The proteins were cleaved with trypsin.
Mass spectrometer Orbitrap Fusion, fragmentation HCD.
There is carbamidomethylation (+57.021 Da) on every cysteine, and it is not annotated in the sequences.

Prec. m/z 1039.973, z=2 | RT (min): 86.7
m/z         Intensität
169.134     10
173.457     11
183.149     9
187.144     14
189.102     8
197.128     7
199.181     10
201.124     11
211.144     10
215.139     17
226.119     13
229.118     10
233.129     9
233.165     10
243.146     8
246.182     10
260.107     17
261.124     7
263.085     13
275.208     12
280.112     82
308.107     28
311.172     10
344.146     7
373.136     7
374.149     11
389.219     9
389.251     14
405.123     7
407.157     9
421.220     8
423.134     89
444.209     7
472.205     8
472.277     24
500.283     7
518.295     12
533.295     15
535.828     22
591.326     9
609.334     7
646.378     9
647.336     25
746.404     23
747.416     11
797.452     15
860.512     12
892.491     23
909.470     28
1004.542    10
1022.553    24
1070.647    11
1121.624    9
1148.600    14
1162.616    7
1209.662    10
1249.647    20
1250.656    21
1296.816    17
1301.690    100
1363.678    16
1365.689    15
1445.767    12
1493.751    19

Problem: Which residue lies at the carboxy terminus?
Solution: Lysine, written K.

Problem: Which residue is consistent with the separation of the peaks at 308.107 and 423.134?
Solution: Between the peaks lies a gap of 115.027, matching aspartate (D), for which the residue mass is 115.027.

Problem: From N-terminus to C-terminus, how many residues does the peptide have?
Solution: Length: 17 residues.

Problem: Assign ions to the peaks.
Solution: 275.208 y2+ +KK, 389.251 y3+ +N, 518.295 y4+ +E, 647.336 y5+ +E, 746.404 y6+ +V, 909.470 y7+ +Y, 1022.553 y8+ +L, 1121.624 y9+ +V, 1250.656 y10+ +E, 1365.689 y11+ +D, 1493.751 y13+ +GA, 308.107 b2+ +CF, 423.134 b3+ +D, 500.283 y4-H2O+, 1004.542 y8-H2O+, 405.123 b3-H2O+, 280.112 a2+, 201.124 internal-EV-CO, 229.118 internal-EV, 243.146 internal-NK, 344.146 internal-DEV, 373.136 internal-EEN, 407.157 internal-DYGA, 472.205 internal-VEEN

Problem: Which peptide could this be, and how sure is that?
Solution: CFDYGADEVLYVEENKK
Estimated confidence: 99%
Likely also present: AVGDTLANQGLFPSVHPEVK/2 at m/z 1040.05, with 246.182 y2+, 444.209 b5+, 472.277 y4+, 609.334 y5+, 892.491 y8+, 1209.662 y11+